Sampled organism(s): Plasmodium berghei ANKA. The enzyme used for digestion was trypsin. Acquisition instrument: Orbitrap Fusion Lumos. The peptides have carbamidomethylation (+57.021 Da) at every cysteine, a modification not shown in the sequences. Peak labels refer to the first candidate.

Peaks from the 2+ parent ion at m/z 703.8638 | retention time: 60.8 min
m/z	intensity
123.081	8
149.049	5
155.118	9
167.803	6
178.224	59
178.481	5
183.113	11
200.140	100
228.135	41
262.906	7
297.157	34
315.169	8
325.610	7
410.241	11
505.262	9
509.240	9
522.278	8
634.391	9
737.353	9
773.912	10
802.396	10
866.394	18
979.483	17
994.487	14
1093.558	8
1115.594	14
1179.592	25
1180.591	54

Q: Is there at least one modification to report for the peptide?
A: Yes, oxidation on M10.

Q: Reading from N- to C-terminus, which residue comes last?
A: It is lysine (K).

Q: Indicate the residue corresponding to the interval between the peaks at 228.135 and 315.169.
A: Gap 87.034: serine (S), residue mass 87.032.

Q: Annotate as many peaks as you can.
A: y4 (509.240), y6 +LD (737.353), y7 +E (866.394), y8 +L (979.483), y10 +SL (1179.592), b2 +NI (228.135), b3 +S (315.169), y7-CH4SO (802.396), y10-CH4SO (1115.594), b3-H2O (297.157), b4-H2O (410.241), a2 (200.140)

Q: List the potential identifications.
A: NISLLELDQM[Oxidation]SK
Confidence: 99%
Likely also present: NISVDNLFTQEK [z=2] - y4 (505.262), y8 (994.487), y9 (1093.558), y10 (1180.591)